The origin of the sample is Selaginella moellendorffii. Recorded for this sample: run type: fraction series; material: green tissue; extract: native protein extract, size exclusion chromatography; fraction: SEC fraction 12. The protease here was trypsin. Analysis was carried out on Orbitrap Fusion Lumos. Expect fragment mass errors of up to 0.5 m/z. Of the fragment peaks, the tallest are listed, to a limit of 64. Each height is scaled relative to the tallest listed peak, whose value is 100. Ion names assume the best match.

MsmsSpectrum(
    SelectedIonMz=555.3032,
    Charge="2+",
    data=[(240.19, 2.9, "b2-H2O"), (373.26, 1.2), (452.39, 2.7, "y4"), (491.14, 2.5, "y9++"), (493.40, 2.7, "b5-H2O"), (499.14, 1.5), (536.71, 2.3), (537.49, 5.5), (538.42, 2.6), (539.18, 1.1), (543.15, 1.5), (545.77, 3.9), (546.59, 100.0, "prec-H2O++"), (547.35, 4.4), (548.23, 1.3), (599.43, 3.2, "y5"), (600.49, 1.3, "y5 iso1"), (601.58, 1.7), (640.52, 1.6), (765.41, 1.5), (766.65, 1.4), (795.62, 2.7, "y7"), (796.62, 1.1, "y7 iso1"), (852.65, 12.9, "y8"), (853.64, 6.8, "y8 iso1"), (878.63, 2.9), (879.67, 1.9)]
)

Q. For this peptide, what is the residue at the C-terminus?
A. K = lysine.

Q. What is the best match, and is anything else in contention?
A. EKGPVFGFTK
Confidence: confident, 99%

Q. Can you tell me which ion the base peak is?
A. m/z 546.59 is identified as prec-H2O++, representing the whole peptide after loss of water.

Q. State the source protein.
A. LHC-related protein (PsbS1-2, D8RZJ1), residues 184 to 193 (shared; other genes: 1).

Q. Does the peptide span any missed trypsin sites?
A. missed=1; after K2.